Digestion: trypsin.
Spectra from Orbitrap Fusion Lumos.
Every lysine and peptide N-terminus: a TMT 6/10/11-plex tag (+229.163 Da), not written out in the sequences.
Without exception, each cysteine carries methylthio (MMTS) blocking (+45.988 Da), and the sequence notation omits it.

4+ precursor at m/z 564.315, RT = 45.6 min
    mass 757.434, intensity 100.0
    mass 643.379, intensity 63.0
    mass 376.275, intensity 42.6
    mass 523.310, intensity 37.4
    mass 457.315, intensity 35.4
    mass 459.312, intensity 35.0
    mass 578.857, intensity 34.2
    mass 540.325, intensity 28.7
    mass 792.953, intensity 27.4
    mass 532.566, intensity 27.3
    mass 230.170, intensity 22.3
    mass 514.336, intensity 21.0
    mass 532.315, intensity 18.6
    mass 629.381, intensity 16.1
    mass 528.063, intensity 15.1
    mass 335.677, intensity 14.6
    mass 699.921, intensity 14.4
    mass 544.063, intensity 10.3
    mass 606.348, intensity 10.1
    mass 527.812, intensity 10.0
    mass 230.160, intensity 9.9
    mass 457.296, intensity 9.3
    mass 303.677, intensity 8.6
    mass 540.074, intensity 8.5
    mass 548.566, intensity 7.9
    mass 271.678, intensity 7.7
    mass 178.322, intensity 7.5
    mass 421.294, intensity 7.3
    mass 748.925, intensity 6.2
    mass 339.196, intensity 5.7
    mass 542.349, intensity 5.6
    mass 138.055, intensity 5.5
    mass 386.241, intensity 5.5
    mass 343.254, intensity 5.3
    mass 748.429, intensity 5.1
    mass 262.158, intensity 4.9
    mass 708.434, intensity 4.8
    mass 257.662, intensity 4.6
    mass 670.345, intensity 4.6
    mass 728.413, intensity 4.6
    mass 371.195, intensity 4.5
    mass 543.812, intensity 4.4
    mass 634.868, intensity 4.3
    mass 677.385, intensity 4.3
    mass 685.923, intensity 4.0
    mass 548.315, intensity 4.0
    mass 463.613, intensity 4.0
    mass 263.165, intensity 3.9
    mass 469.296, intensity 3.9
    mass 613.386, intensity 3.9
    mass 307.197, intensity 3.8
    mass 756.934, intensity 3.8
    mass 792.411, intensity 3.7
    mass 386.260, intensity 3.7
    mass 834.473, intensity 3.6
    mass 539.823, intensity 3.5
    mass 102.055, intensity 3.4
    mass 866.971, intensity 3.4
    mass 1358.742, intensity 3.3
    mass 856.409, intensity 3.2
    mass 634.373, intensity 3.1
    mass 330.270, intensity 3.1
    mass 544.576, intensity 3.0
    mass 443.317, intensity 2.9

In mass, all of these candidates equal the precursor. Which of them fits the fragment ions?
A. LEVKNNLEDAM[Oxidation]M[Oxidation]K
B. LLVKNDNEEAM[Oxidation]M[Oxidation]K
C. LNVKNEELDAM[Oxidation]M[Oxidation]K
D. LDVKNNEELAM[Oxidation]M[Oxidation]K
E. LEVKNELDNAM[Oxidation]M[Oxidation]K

C, peptide LNVKNEELDAM[Oxidation]M[Oxidation]K. Match counts for b and y ions: 12 for A, 9 for B, 16 for C, 9 for D and 9 for E.

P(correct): 99%
Annotation: Imm-E at 102.055, y2-CH4SO(2+) at 230.160, cleaved tag at 230.170, y2(2+) at 262.158, y3-CH4SO(2+) at 303.677, y3(2+) at 335.677, y4-CH4SO(2+) at 339.196, b1 at 343.254, y4(2+) at 371.195, y1 at 376.275, b2 at 457.296, b4(2+) at 457.315, y2-CH4SO at 459.312, b5(2+) at 514.336, y2 at 523.310, parent-CH4SO(4+) at 548.315, parent-CH4SO(4+) isotope at 548.566, b6(2+) at 578.857, y3-CH4SO at 606.348, b7-H2O(2+) at 634.373, b7-NH3(2+) at 634.868, b7(2+) at 643.379, y3 at 670.345, y4-CH4SO at 677.385, b8(2+) at 699.921, b9-H2O(2+) at 748.429, b9-NH3(2+) at 748.925, b9(2+) at 757.434, y5-CH4SO at 792.411, b10(2+) at 792.953, y5 at 856.409